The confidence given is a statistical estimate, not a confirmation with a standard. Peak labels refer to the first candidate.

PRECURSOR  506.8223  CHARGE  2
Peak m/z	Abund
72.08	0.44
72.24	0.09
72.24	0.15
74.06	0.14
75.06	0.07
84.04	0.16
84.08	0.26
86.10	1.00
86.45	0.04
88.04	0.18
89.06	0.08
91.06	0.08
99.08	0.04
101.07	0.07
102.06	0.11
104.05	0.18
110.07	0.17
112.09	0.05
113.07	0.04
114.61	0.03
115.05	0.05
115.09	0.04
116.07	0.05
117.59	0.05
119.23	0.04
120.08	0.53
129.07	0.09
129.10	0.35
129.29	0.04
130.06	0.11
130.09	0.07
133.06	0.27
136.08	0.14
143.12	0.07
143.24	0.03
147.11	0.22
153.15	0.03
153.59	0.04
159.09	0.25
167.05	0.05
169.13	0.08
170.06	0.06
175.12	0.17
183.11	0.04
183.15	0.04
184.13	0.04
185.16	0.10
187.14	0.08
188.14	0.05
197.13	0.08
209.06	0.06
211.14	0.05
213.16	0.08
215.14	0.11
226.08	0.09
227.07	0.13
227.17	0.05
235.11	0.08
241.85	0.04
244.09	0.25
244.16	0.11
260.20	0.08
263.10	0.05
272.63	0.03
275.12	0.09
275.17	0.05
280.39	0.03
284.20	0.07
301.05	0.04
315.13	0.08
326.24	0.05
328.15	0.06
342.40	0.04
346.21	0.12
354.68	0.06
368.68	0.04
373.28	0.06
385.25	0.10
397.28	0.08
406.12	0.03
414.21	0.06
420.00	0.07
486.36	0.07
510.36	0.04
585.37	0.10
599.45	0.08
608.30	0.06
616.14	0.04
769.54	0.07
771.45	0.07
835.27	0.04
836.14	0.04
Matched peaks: 147.11 y1, 260.20 y2, 373.28 y3, 486.36 y4, 599.45 y5, 769.54 y7, 244.09 b2, 315.13 b3, 129.10 y1-H2O, 130.09 y1-NH3, 226.08 b2-H2O, 227.07 b2-NH3, 88.04 a1, 284.20 AVL internal, 326.24 VLL internal, 397.28 AVLL internal, 72.08 imm V, 84.04 imm Q-NH3, 84.08 imm K-NH3, 86.10 imm L/I, 101.07 imm Q
Possible identities:
1) DQAVLLLLK	high, 99%
Molecular formula: C47H85N11O13; Explained intensity: 40%; Bond coverage: 7 of 8; Residues whose order the peaks leave open: D1-Q2

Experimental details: The sample comes from Nitrospira moscoviensis. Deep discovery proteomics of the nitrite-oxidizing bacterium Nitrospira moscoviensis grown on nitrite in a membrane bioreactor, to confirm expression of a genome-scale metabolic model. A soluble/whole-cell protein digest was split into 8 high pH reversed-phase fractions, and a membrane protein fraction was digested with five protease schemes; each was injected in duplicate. Sample details: run type: fraction series; strain: M-1; genome: NZ_CP011801.1; material: cells; medium: NOB mineral salts medium with nitrite; setting: membrane bioreactor, steady state; extract: soluble protein fraction, high pH reversed-phase fractionated; fraction: high pH fraction 6. Protease used: trypsin. Instrument = Q Exactive.